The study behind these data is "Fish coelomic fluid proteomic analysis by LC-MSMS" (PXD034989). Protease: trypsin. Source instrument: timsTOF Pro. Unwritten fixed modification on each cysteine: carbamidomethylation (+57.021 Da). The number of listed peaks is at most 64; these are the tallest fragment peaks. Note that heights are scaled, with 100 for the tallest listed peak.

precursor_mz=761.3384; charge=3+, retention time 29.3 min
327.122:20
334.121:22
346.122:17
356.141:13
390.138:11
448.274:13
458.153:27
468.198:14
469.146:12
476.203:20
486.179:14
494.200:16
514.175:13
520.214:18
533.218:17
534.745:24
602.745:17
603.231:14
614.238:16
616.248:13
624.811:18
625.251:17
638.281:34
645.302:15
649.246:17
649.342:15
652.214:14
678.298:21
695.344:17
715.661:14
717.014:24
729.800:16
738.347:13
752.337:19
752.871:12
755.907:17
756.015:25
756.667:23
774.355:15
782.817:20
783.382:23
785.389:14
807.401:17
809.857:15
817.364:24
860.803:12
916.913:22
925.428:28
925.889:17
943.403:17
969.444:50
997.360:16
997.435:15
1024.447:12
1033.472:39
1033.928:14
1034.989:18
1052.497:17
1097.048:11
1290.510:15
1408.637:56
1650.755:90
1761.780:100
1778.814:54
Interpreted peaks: 346.122 b3 | 448.274 y4 | 486.179 b5-18 | 614.238 b6-18 | 624.811 y11(2+) | 783.382 y7 | 817.364 y14-17(2+) | 916.913 y16-17(2+) | 925.428 y16(2+) | 1024.447 y18-18(2+) | 1033.472 y18(2+) | 1408.637 y12 | 1650.755 y14 | 1761.780 y15-17 | 1778.814 y15
Proposed peptides:
  SEESAQNQCQSLHGYDSTLK (probable, 90%)
Modified residues: only the fixed ones
Monoisotopic mass: 2280.9917 Da
Intensity explained: 38%
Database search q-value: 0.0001
Measured neutral mass: 2280.993 Da